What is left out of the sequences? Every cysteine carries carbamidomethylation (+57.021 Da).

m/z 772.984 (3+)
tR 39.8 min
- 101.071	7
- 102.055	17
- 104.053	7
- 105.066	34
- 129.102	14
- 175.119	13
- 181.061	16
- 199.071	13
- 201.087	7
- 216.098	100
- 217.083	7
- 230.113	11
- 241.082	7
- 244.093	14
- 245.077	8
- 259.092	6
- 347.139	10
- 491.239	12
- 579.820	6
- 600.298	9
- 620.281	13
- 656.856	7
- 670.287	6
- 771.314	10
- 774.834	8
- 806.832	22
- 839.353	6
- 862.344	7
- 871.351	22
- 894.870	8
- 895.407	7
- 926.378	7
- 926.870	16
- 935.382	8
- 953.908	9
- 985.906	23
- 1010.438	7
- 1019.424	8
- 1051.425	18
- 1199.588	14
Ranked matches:
1. SQMTQEASDEAEDM[Oxidation]KEAMNR (prob. 0.99)
PTMs: oxidation on M14
Calculated monoisotopic mass: 2315.9304 Da
Taxon: Homo sapiens
Observed mass: 2315.930 Da
What each peak is:
- b2, 216.098
- y17 2+, 985.906
- y14 2+, 806.832
- y15 2+, 871.351
- y18 2+, 1051.425
- imm. E, 102.055
- y16-NH3 2+, 926.870
- y1, 175.119
- y5, 620.281
- b2-NH3, 199.071
- y4, 491.239
- internal TQ, 230.113
- y13 2+, 771.314
- b3, 347.139
- y17-CH4SO 2+, 953.908
- internal DE, 245.077
- y16 2+, 935.382
- y18-CH4SO 2+, 1019.424
- y14-CH4SO 2+, 774.834
- imm. Q, 101.071
- y8, 1010.438
- imm. M, 104.053
- y15-H2O 2+, 862.344
- y16-H2O 2+, 926.378
- internal DE-CO, 217.083
- y7, 895.407
- internal EA, 201.087
- y15-CH4SO 2+, 839.353
- y11 2+, 670.287

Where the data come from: Source organism: Homo sapiens. Recorded for this sample: material: bladder tissue; method: LC-MS/MS, Q Exactive HF. Proteolytic enzyme: trypsin. These are HCD spectra.